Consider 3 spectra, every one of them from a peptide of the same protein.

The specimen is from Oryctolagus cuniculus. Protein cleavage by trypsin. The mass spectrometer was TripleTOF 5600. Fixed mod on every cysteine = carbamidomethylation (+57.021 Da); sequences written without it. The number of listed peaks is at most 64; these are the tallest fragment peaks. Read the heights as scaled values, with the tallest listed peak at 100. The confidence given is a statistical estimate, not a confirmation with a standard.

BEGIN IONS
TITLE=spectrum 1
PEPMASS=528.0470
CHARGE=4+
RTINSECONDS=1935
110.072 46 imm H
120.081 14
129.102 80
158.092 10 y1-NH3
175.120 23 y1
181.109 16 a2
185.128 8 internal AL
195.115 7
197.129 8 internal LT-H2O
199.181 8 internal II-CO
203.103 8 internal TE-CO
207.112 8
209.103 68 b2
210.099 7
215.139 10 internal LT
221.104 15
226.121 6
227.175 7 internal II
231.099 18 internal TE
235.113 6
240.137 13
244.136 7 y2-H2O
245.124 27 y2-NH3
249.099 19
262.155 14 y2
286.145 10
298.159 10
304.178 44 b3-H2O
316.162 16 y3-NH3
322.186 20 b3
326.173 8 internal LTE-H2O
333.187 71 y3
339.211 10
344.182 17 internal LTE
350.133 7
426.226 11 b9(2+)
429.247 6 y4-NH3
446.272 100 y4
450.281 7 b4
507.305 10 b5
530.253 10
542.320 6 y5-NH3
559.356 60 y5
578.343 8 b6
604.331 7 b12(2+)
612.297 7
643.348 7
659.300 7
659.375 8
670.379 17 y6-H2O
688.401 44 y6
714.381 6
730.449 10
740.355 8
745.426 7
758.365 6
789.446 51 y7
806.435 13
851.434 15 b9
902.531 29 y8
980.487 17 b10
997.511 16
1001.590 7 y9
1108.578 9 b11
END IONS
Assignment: HALKGAGTDEKVLTEIIASR
P(correct): 0.99

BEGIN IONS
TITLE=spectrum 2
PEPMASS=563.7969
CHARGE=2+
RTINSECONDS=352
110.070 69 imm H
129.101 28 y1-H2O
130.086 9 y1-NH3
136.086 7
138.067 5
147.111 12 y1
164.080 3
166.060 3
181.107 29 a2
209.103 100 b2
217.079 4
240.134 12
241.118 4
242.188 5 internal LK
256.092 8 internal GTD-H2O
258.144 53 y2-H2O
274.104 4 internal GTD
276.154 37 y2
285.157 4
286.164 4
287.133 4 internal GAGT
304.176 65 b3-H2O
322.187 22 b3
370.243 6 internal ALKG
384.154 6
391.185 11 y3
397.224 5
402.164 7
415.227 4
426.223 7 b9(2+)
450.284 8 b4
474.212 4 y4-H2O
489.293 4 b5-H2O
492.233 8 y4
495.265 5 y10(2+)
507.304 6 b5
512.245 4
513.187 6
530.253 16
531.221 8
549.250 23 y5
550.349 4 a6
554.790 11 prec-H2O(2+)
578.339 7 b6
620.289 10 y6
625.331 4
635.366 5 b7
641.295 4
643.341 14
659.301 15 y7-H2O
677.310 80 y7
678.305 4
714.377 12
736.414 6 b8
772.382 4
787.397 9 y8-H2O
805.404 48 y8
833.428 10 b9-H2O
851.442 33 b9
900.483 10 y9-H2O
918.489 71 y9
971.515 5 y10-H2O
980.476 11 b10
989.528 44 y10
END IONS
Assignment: HALKGAGTDEK
P(correct): 0.99

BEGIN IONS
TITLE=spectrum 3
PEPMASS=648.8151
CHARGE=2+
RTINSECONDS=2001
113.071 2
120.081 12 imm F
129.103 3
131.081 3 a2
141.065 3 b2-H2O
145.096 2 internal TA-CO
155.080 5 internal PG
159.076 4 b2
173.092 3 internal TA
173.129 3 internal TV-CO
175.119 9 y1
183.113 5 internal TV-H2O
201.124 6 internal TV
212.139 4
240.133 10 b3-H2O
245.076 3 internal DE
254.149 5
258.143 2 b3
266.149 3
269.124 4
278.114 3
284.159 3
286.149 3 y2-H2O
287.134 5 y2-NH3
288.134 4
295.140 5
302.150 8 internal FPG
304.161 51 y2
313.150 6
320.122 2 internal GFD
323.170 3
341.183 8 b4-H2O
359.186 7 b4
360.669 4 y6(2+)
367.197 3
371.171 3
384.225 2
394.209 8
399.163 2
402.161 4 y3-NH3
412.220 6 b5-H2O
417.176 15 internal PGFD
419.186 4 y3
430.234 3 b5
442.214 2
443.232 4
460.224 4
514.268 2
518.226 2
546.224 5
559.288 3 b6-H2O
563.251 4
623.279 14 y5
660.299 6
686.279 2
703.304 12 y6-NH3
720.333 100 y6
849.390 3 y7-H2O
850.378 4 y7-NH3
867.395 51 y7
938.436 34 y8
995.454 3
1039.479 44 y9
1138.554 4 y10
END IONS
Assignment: GTVTAFPGFDER
P(correct): 0.99

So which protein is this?
Annexin (ANXA5, G1TED6).

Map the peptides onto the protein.
GTVTAFPGFDER (7-18), HALKGAGTDEK (98-108), HALKGAGTDEKVLTEIIASR (98-117).

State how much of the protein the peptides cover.
Covered residues: 32/321 (10%).